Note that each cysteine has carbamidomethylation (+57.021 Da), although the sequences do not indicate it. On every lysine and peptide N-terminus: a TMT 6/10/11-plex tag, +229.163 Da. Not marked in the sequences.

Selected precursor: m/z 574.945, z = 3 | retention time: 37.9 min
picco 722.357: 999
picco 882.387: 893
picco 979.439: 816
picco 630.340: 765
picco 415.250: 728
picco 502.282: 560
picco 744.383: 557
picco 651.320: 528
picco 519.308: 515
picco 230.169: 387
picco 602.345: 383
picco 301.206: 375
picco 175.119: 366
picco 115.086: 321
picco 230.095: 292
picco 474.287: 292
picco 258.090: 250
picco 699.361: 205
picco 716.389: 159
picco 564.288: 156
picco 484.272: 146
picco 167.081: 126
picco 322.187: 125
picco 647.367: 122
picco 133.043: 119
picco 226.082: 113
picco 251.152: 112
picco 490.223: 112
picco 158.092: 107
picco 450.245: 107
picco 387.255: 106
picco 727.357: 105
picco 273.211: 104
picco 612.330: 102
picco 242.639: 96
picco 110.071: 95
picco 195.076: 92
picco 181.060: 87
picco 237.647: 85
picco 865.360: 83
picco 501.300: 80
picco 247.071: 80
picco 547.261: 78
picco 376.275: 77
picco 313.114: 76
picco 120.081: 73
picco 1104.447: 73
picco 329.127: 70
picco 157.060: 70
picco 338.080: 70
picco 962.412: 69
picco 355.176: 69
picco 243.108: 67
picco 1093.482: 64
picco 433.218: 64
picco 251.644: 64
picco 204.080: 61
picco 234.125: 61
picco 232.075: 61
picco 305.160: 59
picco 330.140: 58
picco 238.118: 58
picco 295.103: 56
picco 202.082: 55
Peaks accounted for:
| m/z | ion |
|---|---|
| 175.119 | y(1)+ |
| 322.187 | y(2)+ |
| 450.245 | y(3)+ |
| 564.288 | y(4)+ |
| 651.320 | y(5)+ |
| 722.357 | y(6)+ |
| 882.387 | y(7)+ |
| 979.439 | y(8)+ |
| 490.223 | y(8)++ |
| 1093.482 | y(9)+ |
| 301.206 | b(1)+ |
| 415.250 | b(2)+ |
| 502.282 | b(3)+ |
| 630.340 | b(4)+ |
| 744.383 | b(5)+ |
| 158.092 | y(1)-NH3+ |
| 305.160 | y(2)-NH3+ |
| 433.218 | y(3)-NH3+ |
| 547.261 | y(4)-NH3+ |
| 865.360 | y(7)-NH3+ |
| 962.412 | y(8)-NH3+ |
| 484.272 | b(3)-H2O+ |
| 612.330 | b(4)-H2O+ |
| 727.357 | b(5)-NH3+ |
| 273.211 | a(1)+ |
| 387.255 | a(2)+ |
| 474.287 | a(3)+ |
| 602.345 | a(4)+ |
| 716.389 | a(5)+ |
| 202.082 | internal NS |
| 204.080 | internal CA-CO |
| 230.095 | internal PC-CO |
| 232.075 | internal CA |
| 243.108 | internal QN |
| 258.090 | internal PC |
| 329.127 | internal PCA |
| 330.140 | internal NSQ |
| 120.081 | immonium F |
| 133.043 | immonium C(cam) |
| 230.169 | whole tag |
Sequence: ANSQNPCASNQFR 0.99
Modified residues: only the fixed ones; Molecular formula: C67[13C]4H112N23[15N]O24S; Monoisotopic mass: 1721.8107 Da; Share of listed intensity explained: 79%; Bonds covered: 12 of 12; Protein: Terribly reduced optic lobes, isoform BD (trol, A0ACD4DAU3); Precursor neutral mass: 1721.813 Da; Order taken from the database: none

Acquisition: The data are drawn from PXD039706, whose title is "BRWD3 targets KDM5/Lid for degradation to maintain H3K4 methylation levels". The sample was taken from Drosophila melanogaster. Recorded for this sample: material: embryos; time: 18-24 h after egg laying; extract: anti-HA immunoprecipitation; mixed conditions: BRWD3-HA IP and Oregon-R control IP, 3 replicates each. Digestion of the proteins employed trypsin. Peptides were fragmented with HCD and the spectra were recorded on Orbitrap Fusion.